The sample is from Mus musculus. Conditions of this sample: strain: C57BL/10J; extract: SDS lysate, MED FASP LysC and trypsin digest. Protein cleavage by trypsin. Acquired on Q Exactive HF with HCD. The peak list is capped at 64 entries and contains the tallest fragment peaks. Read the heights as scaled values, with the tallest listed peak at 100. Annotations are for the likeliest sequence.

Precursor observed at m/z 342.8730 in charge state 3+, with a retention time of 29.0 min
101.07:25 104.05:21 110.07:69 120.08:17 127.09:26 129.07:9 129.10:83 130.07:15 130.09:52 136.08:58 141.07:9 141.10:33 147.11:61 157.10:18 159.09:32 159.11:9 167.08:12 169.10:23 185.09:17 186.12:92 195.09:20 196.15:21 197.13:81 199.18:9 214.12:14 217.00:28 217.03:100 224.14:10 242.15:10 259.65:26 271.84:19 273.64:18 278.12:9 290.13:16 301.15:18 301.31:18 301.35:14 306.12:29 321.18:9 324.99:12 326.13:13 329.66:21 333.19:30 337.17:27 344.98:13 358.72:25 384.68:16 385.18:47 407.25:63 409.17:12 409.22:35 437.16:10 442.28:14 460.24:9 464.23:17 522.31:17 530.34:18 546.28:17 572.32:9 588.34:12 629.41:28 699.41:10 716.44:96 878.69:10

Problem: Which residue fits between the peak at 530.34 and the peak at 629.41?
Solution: A difference of 99.07 is observed; it matches valine (V), residue mass 99.07.

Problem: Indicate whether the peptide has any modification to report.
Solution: The answer is no.

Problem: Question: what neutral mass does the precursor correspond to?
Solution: The expression (m/z − 1.00728) × 3 evaluates to 1025.597 Da.

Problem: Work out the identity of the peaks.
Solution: y(1) 147.11; y(4) 530.34; y(5) 629.41; y(6) 716.44; y(6)^2+ 358.72; y(7)^2+ 407.25; y(7)^3+ 271.84; b(2) 214.12; y(1)-H2O 129.10; y(1)-NH3 130.09; y(6)-NH3 699.41; a(2) 186.12; internal SVN 301.15

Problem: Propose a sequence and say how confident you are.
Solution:
#1 NVPSVNRLK | 99%